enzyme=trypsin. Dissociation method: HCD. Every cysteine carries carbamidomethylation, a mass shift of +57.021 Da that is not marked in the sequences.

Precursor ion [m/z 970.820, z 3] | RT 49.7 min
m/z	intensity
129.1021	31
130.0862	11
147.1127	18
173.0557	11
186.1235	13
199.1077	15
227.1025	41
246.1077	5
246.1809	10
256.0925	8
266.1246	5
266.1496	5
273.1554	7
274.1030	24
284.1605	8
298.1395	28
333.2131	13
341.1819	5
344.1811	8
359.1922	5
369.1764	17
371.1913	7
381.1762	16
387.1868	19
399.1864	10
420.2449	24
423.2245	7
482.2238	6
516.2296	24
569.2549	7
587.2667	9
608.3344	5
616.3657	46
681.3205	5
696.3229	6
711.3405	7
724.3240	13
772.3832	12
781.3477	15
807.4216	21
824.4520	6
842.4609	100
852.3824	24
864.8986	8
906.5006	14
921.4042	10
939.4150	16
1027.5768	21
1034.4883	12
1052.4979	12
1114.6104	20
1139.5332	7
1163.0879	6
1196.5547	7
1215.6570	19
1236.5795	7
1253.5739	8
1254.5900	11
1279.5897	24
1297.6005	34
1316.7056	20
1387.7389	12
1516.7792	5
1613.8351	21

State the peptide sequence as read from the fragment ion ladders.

In neutral form, the 3+ precursor at m/z 970.820 has a mass of 2909.438 Da.

y fragments, read from the C-terminus, starting with one water and one proton (19.018):
y1 147.1127: +128.0949 = K
y2 246.1809: +99.0682 = V
y3 333.2131: +87.0322 = S
y4 420.2449: +87.0318 = S
y6 616.3657: +196.1208 = possibly P + V
y8 842.4609: +226.0952 = possibly E + P
y10 1027.5768: +185.1159 = possibly G + K
y11 1114.6104: +87.0336 = S
y12 1215.6570: +101.0466 = T
y13 1316.7056: +101.0486 = T
y14 1387.7389: +71.0333 = A
y15 1516.7792: +129.0403 = E
y16 1613.8351: +97.0559 = P
How far from the last y ion to MH+? 1296.61 = unidentified residues

Starting from a proton (1.007), the b series reads from the N-terminus:
b(n) 173.0557: +172.0484 = possibly D + G
b(n) 274.1030: +101.0473 = T
b(n) 387.1868: +113.0838 = L/I
b(n) 516.2296: +129.0428 = E
b(n) 587.2667: +71.0371 = A
b(n) 724.3240: +137.0573 = H
b(n) 781.3477: +57.0237 = G
b(n) 852.3824: +71.0347 = A
b(n) 939.4150: +87.0326 = S
b(n) 1052.4979: +113.0829 = L/I
b(n) 1139.5332: +87.0353 = S
b(n) 1196.5547: +57.0215 = G
b(n) 1297.6005: +101.0458 = T

These singly charged ions give only part of the sequence: <172.0484>TLEAHGASLSGTPEATTS<185.1159><226.0952><196.1208>SSVK. L = Leu or Ile.

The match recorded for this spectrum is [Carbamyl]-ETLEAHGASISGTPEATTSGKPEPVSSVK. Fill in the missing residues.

172.0484: [Carbamyl]-E, 172.048 by calculation
185.1159: GK, 185.116 by calculation
226.0952: PE, 226.095 by calculation
196.1208: PV, 196.121 by calculation
Calculated mass 2909.425 Da; observed 2909.438 Da.

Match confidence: 0.99
Annotated peaks:
842.4609 → y8
616.3657 → y6
227.1025 → int(PE)
1297.6005 → b13
129.1021 → y1-H2O
298.1395 → int(PEA)
1279.5897 → b13-H2O
516.2296 → b4
274.1030 → b2
420.2449 → y4
852.3824 → b8
807.4216 → y16++
1027.5768 → y10
1613.8351 → y16
1114.6104 → y11
1316.7056 → y13
387.1868 → b3
1215.6570 → y12
147.1127 → y1
369.1764 → b3-H2O
939.4150 → b9
781.3477 → b7
199.1077 → int(TP)
724.3240 → b6
333.2131 → y3
186.1235 → int(GK)
1052.4979 → b10
1034.4883 → b10-H2O
1387.7389 → y14
130.0862 → y1-NH3
173.0557 → b1
399.1864 → int(TPEA)
921.4042 → b9-H2O
246.1809 → y2
587.2667 → b5
344.1811 → int(TLE)
256.0925 → b2-H2O
284.1605 → int(PVS)
423.2245 → int(PEPV)
1196.5547 → b12
273.1554 → int(SGK)
371.1913 → int(PVSS)
1139.5332 → b11
569.2549 → b5-H2O
824.4520 → y8-H2O
359.1922 → a3
266.1246 → int(AHG)
1516.7792 → y15
266.1496 → int(PVS-H2O)
246.1077 → a2
608.3344 → y12++